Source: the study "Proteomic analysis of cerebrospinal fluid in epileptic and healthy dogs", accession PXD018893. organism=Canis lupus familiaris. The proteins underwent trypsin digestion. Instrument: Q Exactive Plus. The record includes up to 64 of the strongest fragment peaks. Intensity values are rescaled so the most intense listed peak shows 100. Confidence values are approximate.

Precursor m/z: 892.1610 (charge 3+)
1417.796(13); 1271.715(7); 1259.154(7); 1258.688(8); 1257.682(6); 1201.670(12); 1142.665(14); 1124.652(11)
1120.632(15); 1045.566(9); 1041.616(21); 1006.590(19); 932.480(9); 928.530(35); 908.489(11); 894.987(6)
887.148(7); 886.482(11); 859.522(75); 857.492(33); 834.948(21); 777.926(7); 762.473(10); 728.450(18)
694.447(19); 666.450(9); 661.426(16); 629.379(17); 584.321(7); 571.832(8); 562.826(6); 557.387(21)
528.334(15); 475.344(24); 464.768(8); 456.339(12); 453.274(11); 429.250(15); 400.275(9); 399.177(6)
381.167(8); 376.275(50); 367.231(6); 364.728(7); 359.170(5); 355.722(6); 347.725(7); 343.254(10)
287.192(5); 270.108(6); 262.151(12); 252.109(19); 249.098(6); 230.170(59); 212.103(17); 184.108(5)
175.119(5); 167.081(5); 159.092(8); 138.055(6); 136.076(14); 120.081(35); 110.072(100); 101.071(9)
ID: [TMT6plex]-GLQTVEALTFQHNFPTWVK[TMT6plex] - 99%
Explained intensity: 71%; Protein: Angiotensinogen (AGT, A0A8C0NFU3); Species: Canis lupus; Neutral mass: 2673.461 Da; Residues whose order the peaks leave open: F10-Q11
Matched peaks: Imm-Q = 101.071; Imm-H = 110.072; Imm-F = 120.081; Imm-W = 159.092; tag ion = 230.170; int(HN) = 252.109; b1 = 287.192; int(NFP) = 359.170; y1 = 376.275; int(HNF) = 399.177; b2 = 400.275; y2 = 475.344; b3 = 528.334; b4 = 629.379; y3 = 661.426; b5 = 728.450; y4 = 762.473; b12(2+) = 777.926; b13(2+) = 834.948; b6 = 857.492; y5 = 859.522; p-NH3(3+) = 886.482; b14(2+) = 908.489; b7 = 928.530; y6 = 1006.590; b8 = 1041.616; y7 = 1120.632; b9-H2O = 1124.652; b9 = 1142.665; y8 = 1257.682; y8 isotope = 1258.688; b10-H2O = 1271.715; b11 = 1417.796